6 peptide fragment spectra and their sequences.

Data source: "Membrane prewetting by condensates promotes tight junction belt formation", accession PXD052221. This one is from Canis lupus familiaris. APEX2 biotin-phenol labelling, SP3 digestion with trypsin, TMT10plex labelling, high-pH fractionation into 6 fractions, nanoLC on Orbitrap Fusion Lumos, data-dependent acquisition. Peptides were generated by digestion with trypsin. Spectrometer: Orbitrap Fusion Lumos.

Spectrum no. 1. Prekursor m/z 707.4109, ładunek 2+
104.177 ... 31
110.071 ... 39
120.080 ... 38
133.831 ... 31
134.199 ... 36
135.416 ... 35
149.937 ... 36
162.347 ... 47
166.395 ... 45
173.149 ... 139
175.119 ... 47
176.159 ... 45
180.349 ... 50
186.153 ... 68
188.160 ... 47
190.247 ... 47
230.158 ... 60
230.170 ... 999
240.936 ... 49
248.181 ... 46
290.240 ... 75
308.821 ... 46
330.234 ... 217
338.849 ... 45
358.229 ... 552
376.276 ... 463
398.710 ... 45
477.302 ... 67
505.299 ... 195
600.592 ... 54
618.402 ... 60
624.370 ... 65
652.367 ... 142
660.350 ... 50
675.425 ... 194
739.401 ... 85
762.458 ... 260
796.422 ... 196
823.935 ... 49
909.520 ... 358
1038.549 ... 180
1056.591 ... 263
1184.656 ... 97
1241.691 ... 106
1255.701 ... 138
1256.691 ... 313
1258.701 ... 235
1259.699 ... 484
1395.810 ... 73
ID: [TMT6plex]-QFFSGIEK[TMT6plex] (prob. 0.99)
PTMs: a TMT 6/10/11-plex tag on the N-terminus and a TMT 6/10/11-plex tag on K8 | Theoretical neutral mass: 1412.8069 Da | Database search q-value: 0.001 | Organism: Canis lupus | Cleavage: one end was not made by the enzyme
Peaks accounted for: 376.276 is y1, 618.402 is y3, 675.425 is y4, 762.458 is y5, 1056.591 is y7, 358.229 is b1, 505.299 is b2, 652.367 is b3, 739.401 is b4, 796.422 is b5, 1038.549 is b7, 330.234 is a1, 477.302 is a2, 624.370 is a3, 120.080 is imm F, 230.170 is whole tag

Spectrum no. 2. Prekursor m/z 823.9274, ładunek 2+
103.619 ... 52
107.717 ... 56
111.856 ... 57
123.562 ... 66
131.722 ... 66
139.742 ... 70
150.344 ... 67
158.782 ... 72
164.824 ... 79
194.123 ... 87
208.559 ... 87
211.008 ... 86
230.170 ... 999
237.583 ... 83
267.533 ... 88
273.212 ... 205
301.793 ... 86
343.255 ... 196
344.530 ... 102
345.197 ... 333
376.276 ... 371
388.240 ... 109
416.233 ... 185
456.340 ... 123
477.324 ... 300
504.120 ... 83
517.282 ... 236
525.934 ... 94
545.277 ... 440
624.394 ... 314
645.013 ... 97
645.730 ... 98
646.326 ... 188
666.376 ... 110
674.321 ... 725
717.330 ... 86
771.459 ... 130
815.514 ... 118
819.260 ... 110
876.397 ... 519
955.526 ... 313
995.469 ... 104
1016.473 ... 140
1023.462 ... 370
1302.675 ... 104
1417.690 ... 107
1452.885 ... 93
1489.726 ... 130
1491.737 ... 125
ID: [TMT6plex]-DAEEW[Oxidation]FFTK[TMT6plex] (prob. 0.90)
PTMs: a TMT 6/10/11-plex tag on the N-terminus, oxidation on W5 and a TMT 6/10/11-plex tag on K9 | Theoretical neutral mass: 1645.8394 Da | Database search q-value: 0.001 | Organism: Homo sapiens
Peaks accounted for: 376.276 is y1, 477.324 is y2, 624.394 is y3, 771.459 is y4, 345.197 is b1, 416.233 is b2, 545.277 is b3, 674.321 is b4, 876.397 is b5, 1023.462 is b6, 955.526 is y5-H2O, 388.240 is a2, 517.282 is a3, 646.326 is a4, 995.469 is a6, 230.170 is whole tag

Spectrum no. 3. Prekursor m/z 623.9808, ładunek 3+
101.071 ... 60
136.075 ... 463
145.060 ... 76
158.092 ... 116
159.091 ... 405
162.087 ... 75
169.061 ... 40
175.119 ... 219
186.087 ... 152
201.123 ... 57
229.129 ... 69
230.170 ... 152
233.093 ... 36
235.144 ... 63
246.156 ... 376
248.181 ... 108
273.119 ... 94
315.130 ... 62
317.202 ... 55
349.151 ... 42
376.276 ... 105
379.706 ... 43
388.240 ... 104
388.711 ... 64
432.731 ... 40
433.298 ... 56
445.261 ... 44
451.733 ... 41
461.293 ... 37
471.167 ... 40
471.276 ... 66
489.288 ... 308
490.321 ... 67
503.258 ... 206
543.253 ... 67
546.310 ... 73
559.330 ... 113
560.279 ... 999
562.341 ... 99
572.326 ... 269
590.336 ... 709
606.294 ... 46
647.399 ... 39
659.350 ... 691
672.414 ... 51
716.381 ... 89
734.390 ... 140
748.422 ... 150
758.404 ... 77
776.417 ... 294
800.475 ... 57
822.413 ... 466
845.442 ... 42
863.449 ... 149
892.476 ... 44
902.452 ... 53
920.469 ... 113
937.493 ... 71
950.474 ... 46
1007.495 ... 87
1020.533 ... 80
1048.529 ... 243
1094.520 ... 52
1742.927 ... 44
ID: [TMT6plex]-SATTWSGQYVGGAEAR (prob. 0.99)
PTMs: a TMT 6/10/11-plex tag on the N-terminus | Theoretical neutral mass: 1868.9220 Da | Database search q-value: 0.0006 | Organism: Streptomyces avidinii | Cleavage: one end was not made by the enzyme
Peaks accounted for: 175.119 is y1, 246.156 is y2, 503.258 is y5, 560.279 is y6, 659.350 is y7, 822.413 is y8, 950.474 is y9, 1007.495 is y10, 1094.520 is y11, 317.202 is b1, 388.240 is b2, 489.288 is b3, 590.336 is b4, 776.417 is b5, 863.449 is b6, 920.469 is b7, 1048.529 is b8, 158.092 is y1-NH3, 229.129 is y2-NH3, 543.253 is y6-NH3, 471.276 is b3-H2O, 572.326 is b4-H2O, 758.404 is b5-H2O, 845.442 is b6-H2O, 902.452 is b7-H2O, 461.293 is a3, 562.341 is a4, 748.422 is a5, 892.476 is a7, 1020.533 is a8, 145.060 is internal SG, 186.087 is internal GQ, 273.119 is internal SGQ, 315.130 is internal GGAE, 349.151 is internal GQY, 101.071 is imm Q, 136.075 is imm Y, 159.091 is imm W, 230.170 is whole tag

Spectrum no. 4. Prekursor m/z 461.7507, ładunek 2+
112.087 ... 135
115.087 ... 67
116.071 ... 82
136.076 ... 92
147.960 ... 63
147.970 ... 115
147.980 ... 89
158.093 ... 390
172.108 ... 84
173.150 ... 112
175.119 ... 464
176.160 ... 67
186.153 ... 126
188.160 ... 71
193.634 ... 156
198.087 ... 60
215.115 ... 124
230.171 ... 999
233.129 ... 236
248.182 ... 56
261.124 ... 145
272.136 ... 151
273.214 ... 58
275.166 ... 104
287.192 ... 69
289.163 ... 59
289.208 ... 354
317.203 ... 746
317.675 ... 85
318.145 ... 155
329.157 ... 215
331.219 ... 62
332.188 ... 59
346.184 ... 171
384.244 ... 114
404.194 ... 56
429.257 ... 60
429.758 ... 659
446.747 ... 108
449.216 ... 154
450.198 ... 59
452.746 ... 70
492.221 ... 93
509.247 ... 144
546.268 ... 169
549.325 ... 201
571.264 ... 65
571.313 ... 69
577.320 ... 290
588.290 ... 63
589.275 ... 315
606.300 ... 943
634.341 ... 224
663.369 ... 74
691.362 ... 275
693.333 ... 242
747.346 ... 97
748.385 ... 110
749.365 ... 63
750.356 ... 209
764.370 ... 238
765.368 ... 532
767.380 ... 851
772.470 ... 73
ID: [TMT6plex]-SPYGGGR (prob. 0.99)
PTMs: a TMT 6/10/11-plex tag on the N-terminus | Theoretical neutral mass: 921.4871 Da | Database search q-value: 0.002 | Organism: Canis lupus
Peaks accounted for: 175.119 is y1, 289.163 is y3, 346.184 is y4, 509.247 is y5, 606.300 is y6, 317.203 is b1, 577.320 is b3, 634.341 is b4, 691.362 is b5, 748.385 is b6, 158.093 is y1-NH3, 215.115 is y2-NH3, 272.136 is y3-NH3, 329.157 is y4-NH3, 492.221 is y5-NH3, 589.275 is y6-NH3, 289.208 is a1, 549.325 is a3, 663.369 is a5, 452.746 is precursor-H2O²⁺, 233.129 is internal PY-CO, 261.124 is internal PY, 318.145 is internal PYG, 112.087 is imm R-NH3, 136.076 is imm Y, 230.171 is whole tag

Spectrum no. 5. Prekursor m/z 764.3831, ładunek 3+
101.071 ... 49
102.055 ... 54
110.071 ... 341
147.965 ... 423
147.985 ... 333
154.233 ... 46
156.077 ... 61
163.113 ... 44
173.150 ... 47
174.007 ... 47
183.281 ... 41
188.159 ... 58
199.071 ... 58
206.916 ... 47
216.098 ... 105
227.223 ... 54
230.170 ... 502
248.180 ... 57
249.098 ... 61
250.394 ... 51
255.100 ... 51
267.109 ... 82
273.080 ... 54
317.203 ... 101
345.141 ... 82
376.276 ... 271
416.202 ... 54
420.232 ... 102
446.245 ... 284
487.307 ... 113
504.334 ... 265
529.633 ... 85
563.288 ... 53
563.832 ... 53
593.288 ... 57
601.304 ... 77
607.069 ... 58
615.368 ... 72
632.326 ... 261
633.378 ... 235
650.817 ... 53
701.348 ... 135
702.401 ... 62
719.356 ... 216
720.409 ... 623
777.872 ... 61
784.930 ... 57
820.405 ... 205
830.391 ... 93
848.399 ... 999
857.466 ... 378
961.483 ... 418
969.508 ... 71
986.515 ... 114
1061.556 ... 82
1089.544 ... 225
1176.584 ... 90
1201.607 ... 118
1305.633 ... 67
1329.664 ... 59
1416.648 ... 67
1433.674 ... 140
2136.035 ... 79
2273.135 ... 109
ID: [TMT6plex]-SEWSELQSQEHSEQK[TMT6plex] selected as M+1 (prob. 0.99)
PTMs: a TMT 6/10/11-plex tag on the N-terminus and a TMT 6/10/11-plex tag on K15 | Theoretical neutral mass: 2289.1279 Da | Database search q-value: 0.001 | Organism: Canis lupus
Peaks accounted for: 376.276 is y1, 504.334 is y2, 633.378 is y3, 720.409 is y4, 857.466 is y5, 986.515 is y6, 1201.607 is y8, 601.304 is y8²⁺, 1329.664 is y9, 317.203 is b1, 446.245 is b2, 632.326 is b3, 719.356 is b4, 848.399 is b5, 961.483 is b6, 1089.544 is b7, 1176.584 is b8, 1433.674 is b10, 487.307 is y2-NH3, 615.368 is y3-H2O, 702.401 is y4-H2O, 420.232 is y5-H2O²⁺, 701.348 is b4-H2O, 830.391 is b5-H2O, 1416.648 is b10-NH3, 820.405 is a5, 216.098 is internal QS, 249.098 is internal EH-H2O, 267.109 is internal EH, 345.141 is internal SQE, 101.071 is imm Q, 102.055 is imm E, 110.071 is imm H, 230.170 is whole tag

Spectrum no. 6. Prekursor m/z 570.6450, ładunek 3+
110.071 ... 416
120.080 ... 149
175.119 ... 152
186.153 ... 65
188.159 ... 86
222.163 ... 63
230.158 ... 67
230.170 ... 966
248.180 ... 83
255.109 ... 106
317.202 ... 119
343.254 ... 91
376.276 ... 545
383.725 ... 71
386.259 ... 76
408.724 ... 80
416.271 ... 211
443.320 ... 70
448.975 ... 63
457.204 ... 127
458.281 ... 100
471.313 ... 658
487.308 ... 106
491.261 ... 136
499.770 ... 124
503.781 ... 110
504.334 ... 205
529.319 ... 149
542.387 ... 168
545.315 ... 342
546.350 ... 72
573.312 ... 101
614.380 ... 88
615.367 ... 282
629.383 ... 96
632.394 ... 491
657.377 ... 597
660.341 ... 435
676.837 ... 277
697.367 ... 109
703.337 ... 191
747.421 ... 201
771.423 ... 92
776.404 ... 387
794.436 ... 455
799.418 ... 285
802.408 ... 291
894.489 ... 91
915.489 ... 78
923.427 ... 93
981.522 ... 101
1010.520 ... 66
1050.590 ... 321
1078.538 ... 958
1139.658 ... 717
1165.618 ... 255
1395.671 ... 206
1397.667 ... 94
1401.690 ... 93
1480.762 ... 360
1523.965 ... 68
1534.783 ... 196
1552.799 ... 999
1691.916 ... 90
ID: [TMT6plex]-VEAQHIVASAPSDR selected as M+1 (prob. 0.99)
PTMs: a TMT 6/10/11-plex tag on the N-terminus | Theoretical neutral mass: 1707.9107 Da | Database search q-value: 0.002
Peaks accounted for: 175.119 is y1, 703.337 is y7, 802.408 is y8, 915.489 is y9, 458.281 is b2, 529.319 is b3, 657.377 is b4, 794.436 is b5, 457.204 is y4-NH3, 629.383 is a4, 110.071 is imm H, 230.170 is whole tag